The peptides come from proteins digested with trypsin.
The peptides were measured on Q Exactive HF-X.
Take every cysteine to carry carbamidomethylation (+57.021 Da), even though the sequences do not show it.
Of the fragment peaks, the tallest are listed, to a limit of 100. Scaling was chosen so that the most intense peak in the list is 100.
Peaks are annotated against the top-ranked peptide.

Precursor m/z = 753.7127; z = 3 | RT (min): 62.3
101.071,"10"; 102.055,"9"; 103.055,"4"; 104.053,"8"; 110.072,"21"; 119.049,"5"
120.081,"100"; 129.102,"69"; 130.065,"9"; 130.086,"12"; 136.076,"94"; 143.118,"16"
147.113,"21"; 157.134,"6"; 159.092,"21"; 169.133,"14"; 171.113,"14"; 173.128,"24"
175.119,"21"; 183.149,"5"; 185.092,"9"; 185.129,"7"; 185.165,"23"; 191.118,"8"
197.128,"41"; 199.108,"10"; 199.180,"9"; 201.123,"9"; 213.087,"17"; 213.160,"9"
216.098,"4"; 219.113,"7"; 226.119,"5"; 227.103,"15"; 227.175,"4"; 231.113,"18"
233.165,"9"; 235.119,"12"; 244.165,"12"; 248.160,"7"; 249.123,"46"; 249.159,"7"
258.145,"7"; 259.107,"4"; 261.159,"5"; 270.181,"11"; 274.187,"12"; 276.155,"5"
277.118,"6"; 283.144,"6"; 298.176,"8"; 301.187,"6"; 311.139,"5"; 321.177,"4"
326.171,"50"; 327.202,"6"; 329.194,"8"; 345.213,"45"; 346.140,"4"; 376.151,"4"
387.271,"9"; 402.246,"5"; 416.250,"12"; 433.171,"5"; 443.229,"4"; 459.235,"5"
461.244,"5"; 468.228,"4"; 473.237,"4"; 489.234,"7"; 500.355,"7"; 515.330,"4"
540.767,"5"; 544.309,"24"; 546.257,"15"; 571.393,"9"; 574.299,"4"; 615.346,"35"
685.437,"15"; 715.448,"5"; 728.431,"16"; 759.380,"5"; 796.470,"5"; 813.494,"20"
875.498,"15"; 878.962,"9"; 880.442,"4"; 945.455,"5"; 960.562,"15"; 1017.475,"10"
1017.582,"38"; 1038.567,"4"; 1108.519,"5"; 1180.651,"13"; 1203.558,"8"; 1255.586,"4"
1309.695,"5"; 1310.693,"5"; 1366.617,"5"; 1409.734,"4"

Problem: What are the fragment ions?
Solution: 147.113 is y1 +K | 248.160 is y2 +T | 345.213 is y3 +P | 416.250 is y4 +A | 544.309 is y6 +GA | 615.346 is y7 +A | 728.431 is y8 +I | 875.498 is y9 +F | 1038.567 is y10 +Y | 878.962 is y16^2 | 277.118 is b2 +EF | 129.102 is y1-18 | 130.086 is y1-17 | 327.202 is y3-18 | 259.107 is b2-18 | 1017.475 is b9-18 | 1203.558 is b10-18 | 1366.617 is b11-18 | 102.055 is a1 | 249.123 is a2 | 574.299 is int. PEPHL | 101.071 is Q immonium | 110.072 is H immonium | 120.081 is F immonium | 136.076 is Y immonium | 159.092 is W immonium

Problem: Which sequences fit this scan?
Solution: EFPEPHLGQWYFIAGAAPTK
Match confidence: very strong, 99%